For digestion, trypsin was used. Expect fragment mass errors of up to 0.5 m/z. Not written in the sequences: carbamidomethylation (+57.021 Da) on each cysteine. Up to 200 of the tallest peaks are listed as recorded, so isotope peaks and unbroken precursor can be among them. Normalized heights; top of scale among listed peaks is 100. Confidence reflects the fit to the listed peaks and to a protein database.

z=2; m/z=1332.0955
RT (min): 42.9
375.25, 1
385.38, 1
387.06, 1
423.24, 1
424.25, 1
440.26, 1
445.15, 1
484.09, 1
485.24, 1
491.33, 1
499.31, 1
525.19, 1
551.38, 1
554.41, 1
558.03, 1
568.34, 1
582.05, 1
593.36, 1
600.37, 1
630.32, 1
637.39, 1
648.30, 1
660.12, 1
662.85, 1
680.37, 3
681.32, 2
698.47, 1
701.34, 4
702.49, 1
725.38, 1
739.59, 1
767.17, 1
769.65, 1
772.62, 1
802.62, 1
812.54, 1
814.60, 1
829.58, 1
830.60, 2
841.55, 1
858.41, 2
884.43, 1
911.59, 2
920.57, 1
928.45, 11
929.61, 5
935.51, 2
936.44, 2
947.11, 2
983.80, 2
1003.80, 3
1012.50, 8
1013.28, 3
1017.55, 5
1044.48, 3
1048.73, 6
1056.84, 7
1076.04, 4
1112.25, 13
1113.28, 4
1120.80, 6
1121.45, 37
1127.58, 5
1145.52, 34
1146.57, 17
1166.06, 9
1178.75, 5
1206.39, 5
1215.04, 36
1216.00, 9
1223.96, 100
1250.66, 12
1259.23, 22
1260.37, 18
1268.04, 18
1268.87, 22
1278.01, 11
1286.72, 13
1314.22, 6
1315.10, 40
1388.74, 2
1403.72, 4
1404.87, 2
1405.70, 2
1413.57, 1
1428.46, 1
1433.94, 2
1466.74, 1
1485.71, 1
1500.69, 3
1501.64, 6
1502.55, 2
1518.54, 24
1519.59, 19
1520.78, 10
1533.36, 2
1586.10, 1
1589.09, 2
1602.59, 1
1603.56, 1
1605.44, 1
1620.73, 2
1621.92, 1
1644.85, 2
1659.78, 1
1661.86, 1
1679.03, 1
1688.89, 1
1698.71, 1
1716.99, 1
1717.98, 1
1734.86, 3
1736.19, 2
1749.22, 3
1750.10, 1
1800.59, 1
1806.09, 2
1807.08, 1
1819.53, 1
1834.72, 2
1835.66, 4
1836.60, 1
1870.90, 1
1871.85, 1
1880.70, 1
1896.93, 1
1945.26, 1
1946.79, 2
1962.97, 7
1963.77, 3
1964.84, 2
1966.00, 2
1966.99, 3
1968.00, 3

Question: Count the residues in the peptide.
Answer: 22 residues in total.

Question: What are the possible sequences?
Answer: CFDKFCANTCVDCRKPISADAK - 99%

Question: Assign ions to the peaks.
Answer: 701.34 = y7 | 702.49 = y7 iso1 | 858.41 = b6 | 1056.84 = y18^2 | 1112.25 = y19-H2O^2 | 1121.45 = y19^2 | 1145.52 = y10 | 1146.57 = y10 iso1 | 1166.06 = b19^2 | 1178.75 = y20^2 | 1223.96 = b20^2 | 1259.23 = b21^2 | 1403.72 = b11 | 1404.87 = b11 iso1 | 1500.69 = b12-H2O | 1518.54 = b12 | 1734.86 = y15 | 1962.97 = b15